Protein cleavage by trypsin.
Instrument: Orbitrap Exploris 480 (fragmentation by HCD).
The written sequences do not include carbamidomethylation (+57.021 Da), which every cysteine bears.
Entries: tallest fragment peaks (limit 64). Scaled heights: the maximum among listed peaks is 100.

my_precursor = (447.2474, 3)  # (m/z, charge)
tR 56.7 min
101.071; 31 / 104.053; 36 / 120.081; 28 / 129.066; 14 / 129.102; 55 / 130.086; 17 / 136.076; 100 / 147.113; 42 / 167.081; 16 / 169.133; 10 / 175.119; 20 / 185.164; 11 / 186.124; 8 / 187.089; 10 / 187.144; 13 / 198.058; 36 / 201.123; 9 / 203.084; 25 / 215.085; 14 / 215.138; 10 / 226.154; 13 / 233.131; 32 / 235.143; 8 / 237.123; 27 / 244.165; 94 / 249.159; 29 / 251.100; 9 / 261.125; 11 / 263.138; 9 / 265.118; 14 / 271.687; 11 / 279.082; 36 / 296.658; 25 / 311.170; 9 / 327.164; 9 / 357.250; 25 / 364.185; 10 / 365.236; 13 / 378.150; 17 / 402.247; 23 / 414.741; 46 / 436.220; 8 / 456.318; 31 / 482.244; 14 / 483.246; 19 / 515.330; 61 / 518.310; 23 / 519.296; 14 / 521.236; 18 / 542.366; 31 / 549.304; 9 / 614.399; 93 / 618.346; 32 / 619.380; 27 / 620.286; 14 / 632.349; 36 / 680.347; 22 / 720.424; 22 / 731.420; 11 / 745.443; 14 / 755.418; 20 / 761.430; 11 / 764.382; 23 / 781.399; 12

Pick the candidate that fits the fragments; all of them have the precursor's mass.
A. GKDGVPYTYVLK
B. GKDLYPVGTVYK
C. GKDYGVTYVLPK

GKDYGVTYVLPK, listed as C. Matching b and y ions: 2 for A, 2 for B and 9 for C.

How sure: 99%
Interpreted peaks:
136.076 → Y immonium
244.165 → y2
129.102 → y1-18
147.113 → y1
456.318 → y4
619.380 → y5
357.250 → y3
720.424 → y6
521.236 → b5
130.086 → y1-17
226.154 → y2-18
261.125 → b5^2
364.185 → int VTY
186.124 → b2
Another precursor seems to contribute: M(ox)MVILNR, charge 2, m/z 446.74; its peaks: y1 175.119, b2 279.082, b3 378.150, y3 402.247, y4 515.330, y5 614.399, y6 745.443